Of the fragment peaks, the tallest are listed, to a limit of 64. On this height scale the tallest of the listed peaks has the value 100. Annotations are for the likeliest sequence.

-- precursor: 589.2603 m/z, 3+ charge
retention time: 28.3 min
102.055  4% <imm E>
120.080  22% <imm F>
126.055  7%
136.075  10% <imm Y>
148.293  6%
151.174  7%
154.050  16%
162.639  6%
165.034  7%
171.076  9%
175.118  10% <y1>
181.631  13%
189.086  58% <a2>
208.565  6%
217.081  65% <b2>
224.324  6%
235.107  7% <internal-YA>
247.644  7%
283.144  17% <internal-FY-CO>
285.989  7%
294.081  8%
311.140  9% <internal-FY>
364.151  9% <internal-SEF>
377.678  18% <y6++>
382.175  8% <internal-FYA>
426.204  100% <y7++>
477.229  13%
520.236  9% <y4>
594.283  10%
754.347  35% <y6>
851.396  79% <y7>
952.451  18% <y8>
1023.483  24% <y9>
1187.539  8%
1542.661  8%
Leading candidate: SESEFYATPPHTEDR
Certainty: 99%
Mods: none | Formula: C76H108N20O29 | Error: -0.0 ppm | Share of listed intensity explained: 78% | Bonds covered: 7 of 14 | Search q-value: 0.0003 | Neutral mass: 1764.759 Da

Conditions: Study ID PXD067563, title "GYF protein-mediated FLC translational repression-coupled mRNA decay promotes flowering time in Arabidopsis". Sample: Arabidopsis thaliana. Experimental condition: material: seedlings; time: 1 week old; genotype: gyf-1 complemented with pGYF1-GYF1-GFP; treatment: GFP-Trap pull-down; extract: GFP-Trap immunoprecipitate, on-bead digest. The peptides come from proteins digested with trypsin. How were the spectra acquired? On Orbitrap Eclipse, using HCD.